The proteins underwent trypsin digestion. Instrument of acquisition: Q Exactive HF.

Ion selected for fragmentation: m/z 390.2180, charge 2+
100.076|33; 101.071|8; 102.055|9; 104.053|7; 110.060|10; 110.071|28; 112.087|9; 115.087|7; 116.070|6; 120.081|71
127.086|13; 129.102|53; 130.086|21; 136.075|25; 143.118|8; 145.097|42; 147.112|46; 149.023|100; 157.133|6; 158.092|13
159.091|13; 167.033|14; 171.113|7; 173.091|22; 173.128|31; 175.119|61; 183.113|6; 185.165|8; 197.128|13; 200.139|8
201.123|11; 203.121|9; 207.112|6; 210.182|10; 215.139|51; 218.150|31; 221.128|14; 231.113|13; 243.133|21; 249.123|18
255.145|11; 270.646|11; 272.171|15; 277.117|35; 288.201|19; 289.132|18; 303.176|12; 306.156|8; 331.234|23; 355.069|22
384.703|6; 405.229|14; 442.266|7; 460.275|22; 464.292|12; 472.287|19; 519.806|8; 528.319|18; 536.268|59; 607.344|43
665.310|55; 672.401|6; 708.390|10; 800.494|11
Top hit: ATFELAK
Reliability: 99%
Other contenders: none
Calculated mass: 778.4225 Da
Error: -1.4 ppm
Bond coverage: 6 of 6
Identified fragments: 147.11 = y1, 218.15 = y2, 331.23 = y3, 460.28 = y4, 607.34 = y5, 708.39 = y6, 173.09 = b2, 129.10 = y1-H2O, 130.09 = y1-NH3, 200.14 = y2-H2O, 201.12 = y2-NH3, 442.27 = y4-H2O, 145.10 = a2, 102.06 = imm E, 120.08 = imm F